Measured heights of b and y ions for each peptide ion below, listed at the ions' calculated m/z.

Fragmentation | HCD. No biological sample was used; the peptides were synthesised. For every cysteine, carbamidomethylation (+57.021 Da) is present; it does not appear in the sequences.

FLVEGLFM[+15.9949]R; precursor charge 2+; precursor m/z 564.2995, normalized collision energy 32
[175.119 6] y1
[261.160 100] b2
[322.154 2] y2
[360.228 18] b3
[434.223 3] y7^2
[469.223 12] y3
[489.271 2] b4
[546.292 3] b5
[582.307 10] y4
[639.328 73] y5
[768.371 85] y6
[867.439 99] y7
[980.523 9] y8

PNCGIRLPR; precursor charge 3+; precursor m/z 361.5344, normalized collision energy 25
[175.119 1] y1
[212.103 2] b2
[272.172 2] y2
[356.235 4] y6^2
[385.256 2] y3
[436.250 21] y7^2
[493.272 100] y8^2

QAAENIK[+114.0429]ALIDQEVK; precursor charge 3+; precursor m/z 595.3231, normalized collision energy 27
[147.113 9] y1
[200.103 8] b2
[246.181 9] y2
[271.140 7] b3
[366.200 8] y6^2
[375.224 4] y3
[400.183 2] b4
[422.742 6] y7^2
[435.227 3] b7^2
[458.261 1] y8^2
[470.746 2] b8^2
[503.282 15] y4
[514.226 6] b5
[527.288 2] b9^2
[579.330 35] y9^2
[618.309 74] y5
[627.310 18] b6
[635.872 11] y10^2
[692.893 7] y11^2
[731.393 100] y6
[757.415 4] y12^2
[792.933 15] y13^2
[828.452 10] y14^2
[844.477 63] y7
[869.448 1] b7
[915.515 94] y8
[940.485 2] b8
[1053.569 2] b9
[1157.652 11] y9

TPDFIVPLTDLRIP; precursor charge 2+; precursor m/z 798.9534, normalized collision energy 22
[116.071 3] y1
[199.108 3] b2
[314.135 9] b3
[385.256 2] y3
[461.203 22] b4
[462.779 3] y8^2
[498.340 14] y4
[512.313 2] y9^2
[574.287 40] b5
[613.367 3] y5
[673.356 57] b6
[684.880 5] b12^2
[714.414 3] y6
[741.422 19] b13^2
[748.430 3] y13^2
[827.499 3] y7
[924.551 100] y8
[1023.620 29] y9
[1099.567 3] b10
[1136.704 10] y10
[1283.772 2] y11
[1398.799 2] y12

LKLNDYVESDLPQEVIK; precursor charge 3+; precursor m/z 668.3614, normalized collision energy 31
[147.113 14] y1
[242.186 9] b2
[260.197 6] y2
[355.270 2] b3
[357.213 32] y6^2
[359.265 5] y3
[413.755 3] y7^2
[488.308 8] y4
[584.340 2] b5
[616.366 6] y5
[713.419 100] y6
[747.404 5] b6
[826.503 10] y7
[846.472 4] b7
[941.530 7] y8
[1028.562 10] y9
[1062.547 1] b9
[1157.605 6] y10
[1177.573 6] b10

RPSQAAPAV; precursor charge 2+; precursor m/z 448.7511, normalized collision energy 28
[118.086 8] y1
[189.123 2] y2
[270.648 5] b5^2
[286.176 42] y3
[306.167 14] b6^2
[354.693 11] b7^2
[357.213 2] y4
[390.212 2] b8^2
[469.252 3] b4
[540.289 15] b5
[611.326 100] b6
[779.416 23] b8

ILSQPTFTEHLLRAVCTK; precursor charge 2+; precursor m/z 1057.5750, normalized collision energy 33
[147.113 13] y1
[227.175 82] b2
[248.160 10] y2
[314.207 18] b3
[408.191 43] y3
[442.266 8] b4
[507.260 7] y4
[578.297 9] y5
[664.361 4] y11^2
[734.398 23] y6
[737.895 7] y12^2
[788.419 7] y13^2
[836.946 100] y14^2
[847.482 24] y7
[853.983 4] b15^2
[888.483 4] b8
[933.998 4] b16^2
[944.491 36] y16^2
[960.566 20] y8
[1001.033 8] y17^2
[1097.625 37] y9
[1154.584 6] b10
[1226.667 20] y10
[1267.668 4] b11
[1327.715 30] y11
[1474.783 16] y12
[1575.831 13] y13
[1672.884 87] y14
[1887.974 8] y16